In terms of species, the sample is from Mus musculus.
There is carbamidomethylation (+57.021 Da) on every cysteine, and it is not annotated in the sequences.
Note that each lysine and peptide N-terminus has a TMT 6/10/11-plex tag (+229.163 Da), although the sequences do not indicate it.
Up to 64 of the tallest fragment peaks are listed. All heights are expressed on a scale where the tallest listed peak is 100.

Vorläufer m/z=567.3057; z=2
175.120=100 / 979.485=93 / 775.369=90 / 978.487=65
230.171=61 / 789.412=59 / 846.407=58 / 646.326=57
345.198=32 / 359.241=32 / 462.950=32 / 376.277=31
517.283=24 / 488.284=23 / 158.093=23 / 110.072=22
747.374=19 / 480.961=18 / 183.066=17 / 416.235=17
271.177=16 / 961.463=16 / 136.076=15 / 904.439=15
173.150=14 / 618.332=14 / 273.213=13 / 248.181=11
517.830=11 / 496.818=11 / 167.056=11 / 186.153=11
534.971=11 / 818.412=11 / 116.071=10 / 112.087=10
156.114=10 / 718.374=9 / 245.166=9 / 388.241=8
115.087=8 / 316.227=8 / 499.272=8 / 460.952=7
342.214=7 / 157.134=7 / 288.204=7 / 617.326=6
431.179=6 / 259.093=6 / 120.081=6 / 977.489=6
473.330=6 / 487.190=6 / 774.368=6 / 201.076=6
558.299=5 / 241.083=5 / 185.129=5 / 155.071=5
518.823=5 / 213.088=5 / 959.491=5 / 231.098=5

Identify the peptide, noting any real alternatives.
#1 N[+0.9840]ATQ[+0.9840]EALR - 99%

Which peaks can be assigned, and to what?
175.120 = y1; 288.204 = y2; 359.241 = y3; 488.284 = y4; 617.326 = y5; 718.374 = y6; 789.412 = y7; 345.198 = b1; 416.235 = b2; 517.283 = b3; 646.326 = b4; 775.369 = b5; 846.407 = b6; 959.491 = b7; 158.093 = y1-NH3; 271.177 = y2-NH3; 342.214 = y3-NH3; 499.272 = b3-H2O; 388.241 = a2; 618.332 = a4; 747.374 = a5; 818.412 = a6; 558.299 = p-H2O²⁺; 157.134 = int. AL-CO; 185.129 = int. AL; 213.088 = int. TQ[+0.9840]-H2O; 231.098 = int. TQ[+0.9840]; 241.083 = int. Q[+0.9840]E-H2O; 259.093 = int. Q[+0.9840]E; 431.179 = int. ATQ[+0.9840]E; 112.087 = imm. R-NH3; 230.171 = cleaved tag

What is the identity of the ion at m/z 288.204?
The m/z 288.204 peak is y2, meaning the last 2 residues (LR), charge 1+.

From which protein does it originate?
Carbohydrate sulfotransferase 11 (Chst11, Q9JME2), residues 223 to 230.

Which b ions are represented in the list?
b1, b2, b3, b4, b5, b6 and b7.